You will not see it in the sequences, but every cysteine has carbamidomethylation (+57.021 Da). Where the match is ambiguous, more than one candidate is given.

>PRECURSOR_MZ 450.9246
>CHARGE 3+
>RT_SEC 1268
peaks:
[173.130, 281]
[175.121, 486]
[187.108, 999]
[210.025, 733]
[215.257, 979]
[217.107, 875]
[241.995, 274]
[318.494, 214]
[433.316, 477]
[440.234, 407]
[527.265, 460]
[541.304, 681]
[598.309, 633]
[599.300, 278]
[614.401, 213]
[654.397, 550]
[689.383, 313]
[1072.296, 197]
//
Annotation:
175.12: y1
440.23: y4
527.27: y5
598.31: y6
541.30: b5
654.40: b6
Top candidate: ARIEAIVASGAHR
Chance of being right: 0.99
Could also be: none found
Formula: C57H99N21O17; Explained intensity: 36%; Bonds covered: 6 of 12; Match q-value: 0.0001; Organism: Mycobacterium tuberculosis; Neutral mass: 1349.752 Da; Order not shown by the fragments: A1-A5, G10-H12

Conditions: The sample was sourced from Mycobacterium tuberculosis. Recorded for this sample: material: cells; medium: Middlebrook 7H9 with OADC; extract: whole-cell lysate, in-gel trypsin digest. Proteins were subjected to digestion with trypsin. MS used: Q Exactive.